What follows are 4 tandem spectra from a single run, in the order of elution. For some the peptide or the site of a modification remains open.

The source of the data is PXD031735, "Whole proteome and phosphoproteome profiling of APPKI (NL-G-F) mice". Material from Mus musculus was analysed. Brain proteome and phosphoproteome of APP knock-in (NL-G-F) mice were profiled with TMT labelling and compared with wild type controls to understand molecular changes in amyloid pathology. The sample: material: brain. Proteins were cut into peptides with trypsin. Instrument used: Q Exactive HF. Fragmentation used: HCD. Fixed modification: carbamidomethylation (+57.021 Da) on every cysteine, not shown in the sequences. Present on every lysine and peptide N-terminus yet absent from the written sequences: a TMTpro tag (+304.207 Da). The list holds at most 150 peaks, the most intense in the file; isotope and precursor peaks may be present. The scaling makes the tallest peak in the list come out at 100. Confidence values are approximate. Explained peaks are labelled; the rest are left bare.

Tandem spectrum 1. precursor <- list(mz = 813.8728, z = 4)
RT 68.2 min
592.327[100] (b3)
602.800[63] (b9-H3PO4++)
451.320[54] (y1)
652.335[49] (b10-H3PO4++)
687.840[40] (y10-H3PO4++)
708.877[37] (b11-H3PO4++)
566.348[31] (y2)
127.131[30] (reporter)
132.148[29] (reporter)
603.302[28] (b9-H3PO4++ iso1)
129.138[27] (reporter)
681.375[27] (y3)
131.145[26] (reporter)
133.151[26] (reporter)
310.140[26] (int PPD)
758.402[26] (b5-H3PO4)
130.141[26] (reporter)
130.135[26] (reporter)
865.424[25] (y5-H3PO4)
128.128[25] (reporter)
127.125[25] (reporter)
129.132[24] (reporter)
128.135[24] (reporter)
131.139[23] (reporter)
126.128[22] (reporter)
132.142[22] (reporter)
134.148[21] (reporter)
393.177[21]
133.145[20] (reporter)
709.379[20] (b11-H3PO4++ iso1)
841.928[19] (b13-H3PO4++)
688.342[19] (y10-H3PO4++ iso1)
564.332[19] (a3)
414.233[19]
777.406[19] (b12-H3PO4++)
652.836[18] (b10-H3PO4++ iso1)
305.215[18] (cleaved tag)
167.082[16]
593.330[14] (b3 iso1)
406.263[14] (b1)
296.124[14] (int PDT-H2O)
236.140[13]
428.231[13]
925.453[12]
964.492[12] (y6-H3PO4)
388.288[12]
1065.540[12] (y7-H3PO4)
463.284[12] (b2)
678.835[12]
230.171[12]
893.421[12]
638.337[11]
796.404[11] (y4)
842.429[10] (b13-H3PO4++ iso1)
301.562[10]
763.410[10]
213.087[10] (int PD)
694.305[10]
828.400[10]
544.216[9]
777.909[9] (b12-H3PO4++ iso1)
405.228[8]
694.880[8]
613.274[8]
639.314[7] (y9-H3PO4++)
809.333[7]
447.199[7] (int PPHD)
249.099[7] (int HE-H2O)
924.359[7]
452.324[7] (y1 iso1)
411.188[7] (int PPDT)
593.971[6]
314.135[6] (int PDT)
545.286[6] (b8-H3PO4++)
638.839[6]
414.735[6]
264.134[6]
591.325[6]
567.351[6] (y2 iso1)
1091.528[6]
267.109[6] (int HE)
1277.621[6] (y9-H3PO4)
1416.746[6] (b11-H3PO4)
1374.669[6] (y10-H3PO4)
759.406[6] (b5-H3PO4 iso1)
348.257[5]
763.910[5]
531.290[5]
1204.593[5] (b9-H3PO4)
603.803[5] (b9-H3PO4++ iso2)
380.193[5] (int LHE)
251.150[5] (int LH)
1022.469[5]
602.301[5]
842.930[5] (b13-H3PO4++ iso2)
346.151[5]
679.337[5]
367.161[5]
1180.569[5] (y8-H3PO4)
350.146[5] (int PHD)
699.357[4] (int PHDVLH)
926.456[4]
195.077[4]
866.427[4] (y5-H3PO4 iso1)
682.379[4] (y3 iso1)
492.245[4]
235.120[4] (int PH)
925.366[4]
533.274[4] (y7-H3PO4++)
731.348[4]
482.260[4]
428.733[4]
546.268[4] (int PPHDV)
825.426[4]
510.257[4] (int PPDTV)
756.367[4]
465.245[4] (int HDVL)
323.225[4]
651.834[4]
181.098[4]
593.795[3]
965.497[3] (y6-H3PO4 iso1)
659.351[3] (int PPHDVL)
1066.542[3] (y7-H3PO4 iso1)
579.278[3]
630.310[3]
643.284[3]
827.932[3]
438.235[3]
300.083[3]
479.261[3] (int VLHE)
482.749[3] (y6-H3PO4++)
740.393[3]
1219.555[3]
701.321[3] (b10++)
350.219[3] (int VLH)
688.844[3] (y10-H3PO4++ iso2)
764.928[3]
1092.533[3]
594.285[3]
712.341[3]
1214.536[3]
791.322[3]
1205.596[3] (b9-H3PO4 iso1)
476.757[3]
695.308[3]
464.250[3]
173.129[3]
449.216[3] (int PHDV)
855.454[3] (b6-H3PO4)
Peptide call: TGEPS(ph)PPHDVLHEPPDTVS(ph)DDDK (almost certain)
Cleavages seen: 8 of 22 | Measured neutral mass: 3251.462 Da

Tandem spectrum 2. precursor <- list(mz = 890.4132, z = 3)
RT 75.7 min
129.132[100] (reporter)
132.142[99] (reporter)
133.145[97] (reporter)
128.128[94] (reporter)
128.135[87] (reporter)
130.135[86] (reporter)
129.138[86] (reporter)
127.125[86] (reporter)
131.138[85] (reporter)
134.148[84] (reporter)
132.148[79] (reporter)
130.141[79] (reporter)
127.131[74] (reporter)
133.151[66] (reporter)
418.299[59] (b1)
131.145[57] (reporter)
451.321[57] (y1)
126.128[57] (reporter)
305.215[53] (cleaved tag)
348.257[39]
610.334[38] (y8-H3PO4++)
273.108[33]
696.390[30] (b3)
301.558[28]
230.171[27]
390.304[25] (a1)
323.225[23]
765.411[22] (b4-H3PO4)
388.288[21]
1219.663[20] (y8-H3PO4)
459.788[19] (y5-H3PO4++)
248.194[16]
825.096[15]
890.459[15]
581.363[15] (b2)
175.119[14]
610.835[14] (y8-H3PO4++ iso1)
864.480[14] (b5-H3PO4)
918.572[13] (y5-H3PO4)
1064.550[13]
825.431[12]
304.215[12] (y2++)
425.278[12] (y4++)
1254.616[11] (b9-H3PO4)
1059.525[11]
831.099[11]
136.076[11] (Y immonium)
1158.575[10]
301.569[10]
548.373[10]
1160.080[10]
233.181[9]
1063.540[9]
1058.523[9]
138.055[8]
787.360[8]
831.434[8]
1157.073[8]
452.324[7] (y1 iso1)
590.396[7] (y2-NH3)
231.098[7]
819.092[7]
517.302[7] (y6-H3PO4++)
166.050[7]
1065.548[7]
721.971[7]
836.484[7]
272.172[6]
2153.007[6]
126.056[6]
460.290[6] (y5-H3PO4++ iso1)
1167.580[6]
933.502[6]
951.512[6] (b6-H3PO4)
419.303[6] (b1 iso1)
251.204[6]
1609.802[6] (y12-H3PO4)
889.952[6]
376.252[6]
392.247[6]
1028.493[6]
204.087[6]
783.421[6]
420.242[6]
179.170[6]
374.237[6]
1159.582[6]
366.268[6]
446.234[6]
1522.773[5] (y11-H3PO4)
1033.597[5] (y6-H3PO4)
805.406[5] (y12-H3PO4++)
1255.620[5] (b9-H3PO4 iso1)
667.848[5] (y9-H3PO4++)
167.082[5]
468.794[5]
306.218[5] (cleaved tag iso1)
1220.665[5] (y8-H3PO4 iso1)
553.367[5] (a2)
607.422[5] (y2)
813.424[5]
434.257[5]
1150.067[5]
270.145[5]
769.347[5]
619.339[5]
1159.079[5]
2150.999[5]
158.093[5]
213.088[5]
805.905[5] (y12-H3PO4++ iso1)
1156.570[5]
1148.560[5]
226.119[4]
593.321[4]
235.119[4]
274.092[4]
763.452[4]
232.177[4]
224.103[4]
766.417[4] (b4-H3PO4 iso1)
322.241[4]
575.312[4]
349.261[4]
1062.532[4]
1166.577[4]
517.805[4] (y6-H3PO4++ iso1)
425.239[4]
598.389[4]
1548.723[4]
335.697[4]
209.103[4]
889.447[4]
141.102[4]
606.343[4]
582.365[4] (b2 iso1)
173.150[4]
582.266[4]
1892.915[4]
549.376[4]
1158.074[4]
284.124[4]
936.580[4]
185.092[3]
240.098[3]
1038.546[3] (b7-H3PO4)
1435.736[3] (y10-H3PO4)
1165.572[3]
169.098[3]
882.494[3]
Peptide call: LYDS(ph)VSSTDGEDS(ph)LERK (more likely than not); else LYDSVS(ph)STDGEDS(ph)LERK (less likely)
Measured neutral mass: 2668.218 Da

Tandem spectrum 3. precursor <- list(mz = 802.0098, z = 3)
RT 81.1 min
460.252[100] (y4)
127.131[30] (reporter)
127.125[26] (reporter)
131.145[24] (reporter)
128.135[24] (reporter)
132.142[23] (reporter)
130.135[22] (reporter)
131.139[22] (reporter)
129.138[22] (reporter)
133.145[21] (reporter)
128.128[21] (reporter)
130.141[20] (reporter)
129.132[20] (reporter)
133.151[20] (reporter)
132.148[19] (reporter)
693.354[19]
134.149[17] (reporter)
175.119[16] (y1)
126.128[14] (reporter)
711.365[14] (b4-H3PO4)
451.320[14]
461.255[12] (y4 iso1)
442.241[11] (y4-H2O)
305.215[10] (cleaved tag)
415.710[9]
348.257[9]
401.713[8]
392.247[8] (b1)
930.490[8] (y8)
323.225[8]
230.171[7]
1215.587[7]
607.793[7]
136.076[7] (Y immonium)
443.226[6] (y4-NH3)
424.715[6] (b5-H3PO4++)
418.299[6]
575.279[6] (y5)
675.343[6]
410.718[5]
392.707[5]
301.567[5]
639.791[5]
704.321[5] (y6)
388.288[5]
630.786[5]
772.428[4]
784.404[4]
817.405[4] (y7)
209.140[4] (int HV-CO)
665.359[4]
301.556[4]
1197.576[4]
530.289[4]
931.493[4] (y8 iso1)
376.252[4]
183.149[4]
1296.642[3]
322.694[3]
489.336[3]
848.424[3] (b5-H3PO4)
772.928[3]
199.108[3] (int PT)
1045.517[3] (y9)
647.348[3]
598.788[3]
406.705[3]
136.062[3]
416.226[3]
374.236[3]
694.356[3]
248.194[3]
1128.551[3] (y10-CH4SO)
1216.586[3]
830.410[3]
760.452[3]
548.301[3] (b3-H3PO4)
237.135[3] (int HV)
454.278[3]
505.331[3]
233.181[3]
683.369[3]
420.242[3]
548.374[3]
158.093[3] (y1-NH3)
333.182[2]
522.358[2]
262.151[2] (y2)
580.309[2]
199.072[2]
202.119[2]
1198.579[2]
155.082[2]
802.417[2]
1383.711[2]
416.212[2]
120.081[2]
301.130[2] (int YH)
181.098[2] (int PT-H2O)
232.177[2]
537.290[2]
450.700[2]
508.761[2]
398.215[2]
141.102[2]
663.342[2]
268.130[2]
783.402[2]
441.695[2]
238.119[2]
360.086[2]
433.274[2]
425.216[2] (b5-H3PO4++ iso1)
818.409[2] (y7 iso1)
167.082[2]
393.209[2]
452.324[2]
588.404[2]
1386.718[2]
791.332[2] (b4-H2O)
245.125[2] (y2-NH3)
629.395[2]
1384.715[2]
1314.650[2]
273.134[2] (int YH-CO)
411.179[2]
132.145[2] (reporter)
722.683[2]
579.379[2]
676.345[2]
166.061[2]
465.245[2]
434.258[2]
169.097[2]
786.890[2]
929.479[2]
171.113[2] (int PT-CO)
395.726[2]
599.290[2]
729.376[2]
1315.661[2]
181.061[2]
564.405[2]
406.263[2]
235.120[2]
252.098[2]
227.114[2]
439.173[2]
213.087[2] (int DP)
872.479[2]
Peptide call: SS(ph)SYHVS(ph)M(ox)DLLEDPTSR (about even); else SSS(ph)YHVS(ph)M(ox)DLLEDPTSR (less likely); else S(ph)SSYHVS(ph)M(ox)DLLEDPTSR (less likely)
Measured neutral mass: 2403.008 Da

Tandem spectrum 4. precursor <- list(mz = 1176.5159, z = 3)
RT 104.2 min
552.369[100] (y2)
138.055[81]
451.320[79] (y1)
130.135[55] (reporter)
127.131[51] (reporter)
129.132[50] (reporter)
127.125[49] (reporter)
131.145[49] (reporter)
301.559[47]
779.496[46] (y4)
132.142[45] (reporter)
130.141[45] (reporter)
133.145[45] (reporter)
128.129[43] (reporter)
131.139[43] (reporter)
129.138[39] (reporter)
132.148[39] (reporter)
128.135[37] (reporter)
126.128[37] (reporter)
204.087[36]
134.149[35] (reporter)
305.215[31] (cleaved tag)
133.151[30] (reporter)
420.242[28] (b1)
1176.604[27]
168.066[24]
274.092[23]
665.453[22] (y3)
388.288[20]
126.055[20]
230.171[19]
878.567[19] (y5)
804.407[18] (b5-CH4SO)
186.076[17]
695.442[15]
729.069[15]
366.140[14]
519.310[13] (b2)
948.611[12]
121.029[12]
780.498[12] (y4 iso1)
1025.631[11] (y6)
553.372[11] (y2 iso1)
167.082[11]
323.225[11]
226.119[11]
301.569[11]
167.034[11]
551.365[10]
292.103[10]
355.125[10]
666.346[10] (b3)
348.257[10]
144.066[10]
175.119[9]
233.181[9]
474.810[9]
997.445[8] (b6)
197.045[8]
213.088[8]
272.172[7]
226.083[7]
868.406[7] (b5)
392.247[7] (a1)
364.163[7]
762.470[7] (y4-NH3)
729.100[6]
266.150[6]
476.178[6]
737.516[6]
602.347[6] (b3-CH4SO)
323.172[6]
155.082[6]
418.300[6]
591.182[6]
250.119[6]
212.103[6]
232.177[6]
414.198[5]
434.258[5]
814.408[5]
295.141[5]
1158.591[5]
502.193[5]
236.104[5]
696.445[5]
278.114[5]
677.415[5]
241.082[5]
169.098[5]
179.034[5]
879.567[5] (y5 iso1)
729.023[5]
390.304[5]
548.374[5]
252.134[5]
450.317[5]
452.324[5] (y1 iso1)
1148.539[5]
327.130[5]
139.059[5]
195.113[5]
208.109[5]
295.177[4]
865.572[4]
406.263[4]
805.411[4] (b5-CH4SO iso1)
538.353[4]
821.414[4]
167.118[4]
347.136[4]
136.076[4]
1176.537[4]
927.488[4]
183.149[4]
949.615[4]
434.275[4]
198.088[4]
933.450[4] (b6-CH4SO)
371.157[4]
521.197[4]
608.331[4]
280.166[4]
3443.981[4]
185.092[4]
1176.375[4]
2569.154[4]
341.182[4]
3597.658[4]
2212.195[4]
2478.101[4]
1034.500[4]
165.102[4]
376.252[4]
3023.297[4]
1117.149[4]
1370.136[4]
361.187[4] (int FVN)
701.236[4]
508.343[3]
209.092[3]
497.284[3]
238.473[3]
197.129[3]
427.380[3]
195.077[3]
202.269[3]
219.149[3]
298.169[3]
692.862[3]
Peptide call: DVM(ox)SDET(ph)NNEETES(ph)PSQEFVNITK (about even); else DVM(ox)SDETNNEETES(ph)PS(ph)QEFVNITK (less likely); else DVM(ox)SDETNNEET(ph)ES(ph)PSQEFVNITK (less likely); else DVM(ox)SDET(ph)NNEETESPS(ph)QEFVNITK (less likely)
Measured neutral mass: 3526.526 Da